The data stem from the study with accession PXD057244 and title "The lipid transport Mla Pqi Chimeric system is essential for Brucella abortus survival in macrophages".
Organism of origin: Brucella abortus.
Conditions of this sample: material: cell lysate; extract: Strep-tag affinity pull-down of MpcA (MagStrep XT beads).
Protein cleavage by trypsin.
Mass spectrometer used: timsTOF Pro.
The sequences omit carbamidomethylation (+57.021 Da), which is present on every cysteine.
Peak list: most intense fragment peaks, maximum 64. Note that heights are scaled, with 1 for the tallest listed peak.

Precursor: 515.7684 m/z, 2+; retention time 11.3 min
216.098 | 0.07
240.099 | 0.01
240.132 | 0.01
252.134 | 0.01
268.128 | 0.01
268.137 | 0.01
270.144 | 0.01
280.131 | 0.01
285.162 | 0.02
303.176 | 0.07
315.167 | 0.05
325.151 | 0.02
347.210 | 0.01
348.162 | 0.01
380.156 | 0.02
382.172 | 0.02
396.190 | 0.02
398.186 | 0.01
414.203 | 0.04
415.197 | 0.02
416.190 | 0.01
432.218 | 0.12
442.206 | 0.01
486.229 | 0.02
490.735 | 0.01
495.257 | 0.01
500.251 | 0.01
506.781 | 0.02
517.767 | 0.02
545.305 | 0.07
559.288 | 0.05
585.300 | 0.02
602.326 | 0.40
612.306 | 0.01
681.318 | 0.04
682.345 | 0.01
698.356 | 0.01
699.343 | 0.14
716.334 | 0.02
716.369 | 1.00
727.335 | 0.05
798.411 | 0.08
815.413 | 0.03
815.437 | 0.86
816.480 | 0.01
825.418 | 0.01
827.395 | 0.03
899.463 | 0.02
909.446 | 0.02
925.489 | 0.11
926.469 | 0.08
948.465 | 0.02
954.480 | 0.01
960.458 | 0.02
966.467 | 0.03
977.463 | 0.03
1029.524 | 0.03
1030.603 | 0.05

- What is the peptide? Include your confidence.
  1) SQVNGIEQR	99%

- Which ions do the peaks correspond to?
  216.098	b2+
303.176	y2+
315.167	b3+
415.197	y3-NH3+
432.218	y3+
486.229	b5+
545.305	y4+
585.300	y5-NH3+
602.326	y5+
698.356	y6-H2O+
699.343	y6-NH3+
716.369	y6+
798.411	y7-NH3+
815.437	y7+
925.489	y8-H2O+
926.469	y8-NH3+